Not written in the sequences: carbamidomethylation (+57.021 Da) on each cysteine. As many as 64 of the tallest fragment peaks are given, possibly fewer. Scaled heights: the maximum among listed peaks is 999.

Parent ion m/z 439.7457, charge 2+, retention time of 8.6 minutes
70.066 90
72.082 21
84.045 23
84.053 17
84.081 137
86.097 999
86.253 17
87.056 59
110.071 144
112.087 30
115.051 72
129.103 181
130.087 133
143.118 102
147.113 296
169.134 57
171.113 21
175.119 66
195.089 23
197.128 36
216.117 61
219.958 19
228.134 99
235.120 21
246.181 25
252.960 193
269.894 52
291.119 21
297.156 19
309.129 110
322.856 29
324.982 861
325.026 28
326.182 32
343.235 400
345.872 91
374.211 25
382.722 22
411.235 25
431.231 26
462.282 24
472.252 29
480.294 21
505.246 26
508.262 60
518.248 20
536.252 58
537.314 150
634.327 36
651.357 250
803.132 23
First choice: GGLNGHPVK
Probability: 99%
Molecular formula: C38H63N13O11; Precursor error: -0.2 ppm
Explained peaks: 70.07: immonium P | 72.08: immonium V | 84.08: immonium K-NH3 | 86.10: immonium L/I | 87.06: a2 | 110.07: immonium H | 115.05: b2 | 129.10: y1-H2O | 130.09: y1-NH3 | 143.12: GL-CO internal | 147.11: y1 | 169.13: PV-CO internal | 171.11: GL internal | 195.09: GH internal | 197.13: PV internal | 228.13: b3 | 235.12: HP internal | 246.18: y2 | 309.13: NGH internal | 326.18: y6²⁺ | 343.24: y3 | 374.21: y7-NH3²⁺ | 382.72: y7²⁺ | 411.24: y8²⁺ | 431.23: precursor-NH3²⁺ | 462.28: y4-H2O | 480.29: y4 | 508.26: a6 | 518.25: b6-H2O | 536.25: b6 | 537.31: y5 | 634.33: y6-NH3 | 651.36: y6

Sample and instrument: The biological material was derived from Frankia alni ACN14a. The sample: strain: ACN14a. The protease used was trypsin. Instrument | Q Exactive.